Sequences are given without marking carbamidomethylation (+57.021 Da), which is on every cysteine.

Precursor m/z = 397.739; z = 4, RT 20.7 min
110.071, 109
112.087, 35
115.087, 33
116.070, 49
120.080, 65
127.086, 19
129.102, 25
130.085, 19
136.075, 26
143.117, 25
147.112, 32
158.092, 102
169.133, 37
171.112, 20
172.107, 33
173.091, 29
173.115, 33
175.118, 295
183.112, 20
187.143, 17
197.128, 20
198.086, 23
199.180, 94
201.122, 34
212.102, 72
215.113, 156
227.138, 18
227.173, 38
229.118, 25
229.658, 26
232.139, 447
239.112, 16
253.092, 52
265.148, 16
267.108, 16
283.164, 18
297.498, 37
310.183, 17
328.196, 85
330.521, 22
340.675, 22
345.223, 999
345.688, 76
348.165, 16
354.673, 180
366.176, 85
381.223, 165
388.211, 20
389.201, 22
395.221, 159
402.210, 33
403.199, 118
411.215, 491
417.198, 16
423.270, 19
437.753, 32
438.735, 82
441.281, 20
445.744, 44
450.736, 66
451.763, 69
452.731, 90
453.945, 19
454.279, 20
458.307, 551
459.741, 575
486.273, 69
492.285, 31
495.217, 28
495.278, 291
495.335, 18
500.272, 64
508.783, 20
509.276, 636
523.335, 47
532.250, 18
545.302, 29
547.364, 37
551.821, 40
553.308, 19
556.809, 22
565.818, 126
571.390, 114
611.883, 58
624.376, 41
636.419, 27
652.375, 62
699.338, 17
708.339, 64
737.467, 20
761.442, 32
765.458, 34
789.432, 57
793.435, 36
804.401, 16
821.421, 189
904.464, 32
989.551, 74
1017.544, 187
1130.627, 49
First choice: IDHEGRLPVLLLGR (confidence 0.99)
Modifications: none
Formula: C71H122N22O19
Theoretical neutral mass: 1586.9257 Da
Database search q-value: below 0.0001
Source protein: Serine protease HTRA1 (HTRA1, A0A8C0RQ32)
Species: Canis lupus
Order not fixed by the main ion series: G5-R6
Marked peaks: 345.223: y3, 509.276: b9^2, 459.741: b8^2, 458.307: y4, 411.215: b7^2, 232.139: y2, 175.118: y1, 821.421: b7, 1017.544: b9, 354.673: b6^2, 215.113: y2-NH3, 565.818: b10^2, 571.390: y5, 110.071: Imm-H, 158.092: y1-NH3, 199.180: int. LL-CO, 328.196: y3-NH3, 366.176: b3, 989.551: a9, 450.736: b8-H2O^2, 500.272: b9-H2O^2, 708.339: b6, 611.883: y11^2, 253.092: int. DH, 1130.627: b10, 227.173: int. LL, 547.364: y10^2, 169.133: int. PV-CO, 112.087: Imm-R-NH3, 201.122: a2, 173.115: y3^2, 402.210: b7-H2O^2, 492.285: y13^3, 495.217: b4, 229.658: y4^2, 143.117: int. LG-CO, 229.118: b2, 556.809: b10-H2O^2, 197.128: int. PV, 454.279: y12^3 M+1, 171.112: int. LG, 441.281: y4-NH3, 453.945: y12^3, 804.401: b7-NH3, 348.165: b3-H2O, 239.112: int. HE-CO, 267.108: int. HE

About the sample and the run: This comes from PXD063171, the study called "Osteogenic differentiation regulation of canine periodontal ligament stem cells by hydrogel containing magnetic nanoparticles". Source species: Canis lupus lupus. The sample: material: periodontal ligament stem cells. Digestion: trypsin. Which instrument? Q Exactive.